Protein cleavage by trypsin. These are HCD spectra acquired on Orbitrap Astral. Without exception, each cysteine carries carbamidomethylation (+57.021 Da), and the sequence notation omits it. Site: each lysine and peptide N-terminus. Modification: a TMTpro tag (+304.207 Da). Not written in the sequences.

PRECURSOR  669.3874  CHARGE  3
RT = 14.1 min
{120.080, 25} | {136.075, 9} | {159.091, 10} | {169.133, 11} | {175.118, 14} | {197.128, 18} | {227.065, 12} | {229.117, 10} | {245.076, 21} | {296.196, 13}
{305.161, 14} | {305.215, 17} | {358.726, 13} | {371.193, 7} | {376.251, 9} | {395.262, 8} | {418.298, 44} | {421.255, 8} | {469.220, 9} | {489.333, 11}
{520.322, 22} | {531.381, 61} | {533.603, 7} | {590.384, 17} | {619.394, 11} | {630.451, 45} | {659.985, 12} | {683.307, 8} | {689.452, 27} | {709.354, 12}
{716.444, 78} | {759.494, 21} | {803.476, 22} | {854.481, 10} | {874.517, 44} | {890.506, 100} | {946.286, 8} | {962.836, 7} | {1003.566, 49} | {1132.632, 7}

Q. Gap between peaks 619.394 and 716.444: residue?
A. A residue mass of 97.053, that of proline (P), matches the observed gap of 97.050.

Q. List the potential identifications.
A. ILVEDELSSPVVVFR
Posterior probability: 0.99
Other candidates: n/a

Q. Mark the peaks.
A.
890.506  y8
716.444  y6
531.381  b2
1003.566  b6
630.451  b3
418.298  b1
874.517  b5
120.080  Imm-F
803.476  y7
520.322  y4
759.494  b4
245.076  internal ED
197.128  internal PV
305.215  tag ion
175.118  y1
305.161  y2-NH3
296.196  internal PVV
358.726  y6 2+
227.065  internal ED-H2O
169.133  internal PV-CO
619.394  y5
229.117  internal VE
421.255  y3
395.262  internal PVVV
371.193  internal SSPV
1132.632  y10

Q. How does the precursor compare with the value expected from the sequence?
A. The error is -0.8 ppm, given a calculated m/z of 669.3880.

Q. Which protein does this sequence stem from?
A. Pyridoxal-dependent decarboxylase domain-containing protein 1 (PDXDC1, Q6P996), residues 379 to 393 (not unique: other genes encoding it, 1).

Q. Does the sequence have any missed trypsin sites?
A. No missed sites.

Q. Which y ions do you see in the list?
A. y1, y3, y4, y5, y6, y7, y8 and y10.